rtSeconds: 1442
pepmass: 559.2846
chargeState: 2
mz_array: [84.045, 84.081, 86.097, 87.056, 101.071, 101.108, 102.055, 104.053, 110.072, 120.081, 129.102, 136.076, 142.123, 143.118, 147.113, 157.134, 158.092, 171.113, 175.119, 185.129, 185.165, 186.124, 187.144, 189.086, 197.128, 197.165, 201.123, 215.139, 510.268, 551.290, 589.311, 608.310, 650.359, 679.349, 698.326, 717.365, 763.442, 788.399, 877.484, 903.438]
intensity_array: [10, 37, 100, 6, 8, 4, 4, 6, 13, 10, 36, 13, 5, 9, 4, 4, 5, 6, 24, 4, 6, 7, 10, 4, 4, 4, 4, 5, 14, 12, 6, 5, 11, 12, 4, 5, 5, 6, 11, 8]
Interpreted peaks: 84.045 -> imm(E-18) | 86.097 -> imm(L/I) | 101.071 -> imm(Q) | 102.055 -> imm(E) | 158.092 -> y1-17 | 175.119 -> y1 | 187.144 -> a2 | 197.128 -> b2-18 | 215.139 -> b2 | 589.311 -> y4 | 717.365 -> y5 | 788.399 -> y6 | 903.438 -> y7
Leading candidate: LTDAQEVWR 99%
Modified residues: none; Precursor error: -1.5 ppm; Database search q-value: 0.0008; Measured neutral mass: 1116.555 Da; Stretches of unproven order: L1-T2, E6-W8

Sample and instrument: Protease: trypsin. For these measurements the instrument was Q Exactive.